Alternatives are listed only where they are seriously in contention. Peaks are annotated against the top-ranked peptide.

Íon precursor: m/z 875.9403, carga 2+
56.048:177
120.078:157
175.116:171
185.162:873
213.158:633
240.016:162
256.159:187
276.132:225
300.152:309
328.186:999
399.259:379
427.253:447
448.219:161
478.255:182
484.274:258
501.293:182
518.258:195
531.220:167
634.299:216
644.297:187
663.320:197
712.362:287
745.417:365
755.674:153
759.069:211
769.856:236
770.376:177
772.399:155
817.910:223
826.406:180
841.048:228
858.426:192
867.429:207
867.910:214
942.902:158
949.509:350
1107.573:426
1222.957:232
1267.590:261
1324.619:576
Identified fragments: 175.116 -> y1 +R | 745.417 -> y7 | 949.509 -> y9 +GF | 1107.573 -> y11 +GT | 1267.590 -> y12 +C(+57.02) | 634.299 -> y12++ | 1324.619 -> y13 +G | 712.362 -> y14++ +V | 769.856 -> y15++ +D | 826.406 -> y16++ +L | 213.158 -> b2 +VL | 328.186 -> b3 +D | 427.253 -> b4 +V | 484.274 -> b5 +G | 644.297 -> b6 +C(+57.02) | 817.910 -> y16-NH3++ | 185.162 -> a2 | 399.259 -> a4 | 867.429 -> parent-NH3++ | 300.152 -> internal EGL | 120.078 -> imm(F)
Peptide call: VLDVGC(+57.02)GTGFGTEGLLR (very strong)
PTMs: carbamidomethylation on C6
Formula: C75H123N21O25S
Monoisotopic mass: 1749.8720 Da
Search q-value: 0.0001
Protein: Methyltransferase domain-containing protein (menG, I3R1C4)
Protein's organism: Haloferax mediterranei
Neutral mass: 1749.866 Da
Residues whose order the peaks leave open: G7-T8, G9-F10, G11-L16

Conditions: Derived from Haloferax mediterranei ATCC 33500. Experimental condition: strain: R-4 (ATCC 33500); material: membrane fraction (detergent micelles); genotype: wild type; treatment: anaerobic with 50 mM nitrate (denitrifying); time: 6 days anaerobic incubation; medium: 20% salt water with 0.5% yeast extract; extract: Triton X-100 solubilised membrane proteins; method: reversed-phase peptide LC, positive ESI QTOF, Auto MS/MS. Proteolytic enzyme: trypsin. Fragment ions were generated by CID.